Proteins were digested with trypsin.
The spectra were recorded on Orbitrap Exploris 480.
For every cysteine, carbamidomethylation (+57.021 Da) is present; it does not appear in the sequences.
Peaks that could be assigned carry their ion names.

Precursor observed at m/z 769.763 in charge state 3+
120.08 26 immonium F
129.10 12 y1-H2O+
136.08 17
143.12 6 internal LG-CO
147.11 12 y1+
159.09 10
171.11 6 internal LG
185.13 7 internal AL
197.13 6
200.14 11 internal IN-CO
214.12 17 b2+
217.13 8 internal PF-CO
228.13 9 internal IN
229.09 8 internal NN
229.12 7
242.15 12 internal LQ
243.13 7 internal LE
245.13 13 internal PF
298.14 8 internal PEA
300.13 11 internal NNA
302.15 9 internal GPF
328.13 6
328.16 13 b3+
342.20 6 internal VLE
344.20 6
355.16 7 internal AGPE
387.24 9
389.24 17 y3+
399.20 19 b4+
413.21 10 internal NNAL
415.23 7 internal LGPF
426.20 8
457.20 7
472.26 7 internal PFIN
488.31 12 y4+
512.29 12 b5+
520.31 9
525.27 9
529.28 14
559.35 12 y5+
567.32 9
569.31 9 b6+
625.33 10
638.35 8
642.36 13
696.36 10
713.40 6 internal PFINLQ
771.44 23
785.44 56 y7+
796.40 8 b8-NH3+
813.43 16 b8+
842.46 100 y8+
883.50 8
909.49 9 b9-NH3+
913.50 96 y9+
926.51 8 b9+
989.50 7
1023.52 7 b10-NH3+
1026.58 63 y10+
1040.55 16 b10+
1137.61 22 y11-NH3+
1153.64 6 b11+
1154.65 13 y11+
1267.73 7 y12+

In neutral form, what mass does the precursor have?
(m/z − 1.00728) × 3 = 2306.267 Da.

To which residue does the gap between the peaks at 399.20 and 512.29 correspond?
The gap amounts to 113.09; the matching residue is leucine or isoleucine (L/I) at residue mass 113.08.

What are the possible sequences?
1) VNNALGPFINLQLAGPEAVLEK [99%]

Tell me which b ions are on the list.
b2, b3, b4, b5, b6, b8, b9, b10 and b11.

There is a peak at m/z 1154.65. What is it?
The ion y11+ accounts for m/z 1154.65: the last 11 residues (QLAGPEAVLEK), charge 1+.